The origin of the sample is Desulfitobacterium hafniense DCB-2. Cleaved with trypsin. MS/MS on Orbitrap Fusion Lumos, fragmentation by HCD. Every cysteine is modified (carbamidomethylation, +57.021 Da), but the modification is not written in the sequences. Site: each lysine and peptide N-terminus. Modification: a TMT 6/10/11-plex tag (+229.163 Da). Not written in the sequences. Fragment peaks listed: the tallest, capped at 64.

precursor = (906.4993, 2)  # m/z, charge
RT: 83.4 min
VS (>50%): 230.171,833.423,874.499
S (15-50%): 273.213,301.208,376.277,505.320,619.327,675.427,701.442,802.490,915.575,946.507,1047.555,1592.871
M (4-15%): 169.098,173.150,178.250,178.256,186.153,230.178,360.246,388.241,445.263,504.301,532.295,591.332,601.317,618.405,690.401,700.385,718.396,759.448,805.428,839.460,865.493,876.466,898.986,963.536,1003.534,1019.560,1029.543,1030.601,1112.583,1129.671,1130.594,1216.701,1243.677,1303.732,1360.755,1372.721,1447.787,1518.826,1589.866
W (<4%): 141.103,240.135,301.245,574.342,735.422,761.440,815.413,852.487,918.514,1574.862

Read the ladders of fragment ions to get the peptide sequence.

Given a precursor m/z of 906.4993 and a charge of 2+, the neutral mass equals 1810.984 Da.

From the C-terminus, the y series, with water plus one proton (19.018) as its origin:
y1 376.277: +357.259 = K(+229.16)
y2 505.320: +129.043 = E
y3 618.405: +113.085 = L/I
Intact peptide (MH+) less the final y ion: 1193.59 = a gap, left open

Starting from a proton (1.007), the b series reads from the N-terminus:
b1 301.208: +300.201 = A with the terminal +229.16
b2 388.241: +87.033 = S
b3 445.263: +57.022 = G
b4 532.295: +87.032 = S
b5 619.327: +87.032 = S
b6 718.396: +99.069 = V
b7 833.423: +115.027 = D
b8 946.507: +113.084 = L/I
b9 1047.555: +101.048 = T

Across the two ladders, b 1047.555 to the complement of y 618.405: 147.04 = M(+15.99)

For the matched peptide, ASGSSVDLTM[+15.9949]LEK, the calculated mass is 1810.975 Da. The masses do not tell L from I, so that choice is not read from the ladders.

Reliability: 0.99
Peaks accounted for:
230.171  intact tag
273.213  a1+
301.208  b1+
360.246  a2+
376.277  y1+
388.241  b2+
445.263  b3+
504.301  a4+
505.320  y2+
532.295  b4+
591.332  a5+
601.317  b5-H2O+
618.405  y3+
619.327  b5+
690.401  a6+
700.385  b6-H2O+
701.442  y4-CH4SO+
718.396  b6+
802.490  y5-CH4SO+
805.428  a7+
815.413  b7-H2O+
833.423  b7+
874.499  prec-CH4SO++
915.575  y6-CH4SO+
918.514  a8+
946.507  b8+
1019.560  a9+
1029.543  b9-H2O+
1030.601  y7-CH4SO+
1047.555  b9+
1129.671  y8-CH4SO+
1130.594  b10-CH4SO+
1216.701  y9-CH4SO+
1243.677  b11-CH4SO+
1303.732  y10-CH4SO+
1360.755  y11-CH4SO+
1372.721  b12-CH4SO+
1447.787  y12-CH4SO+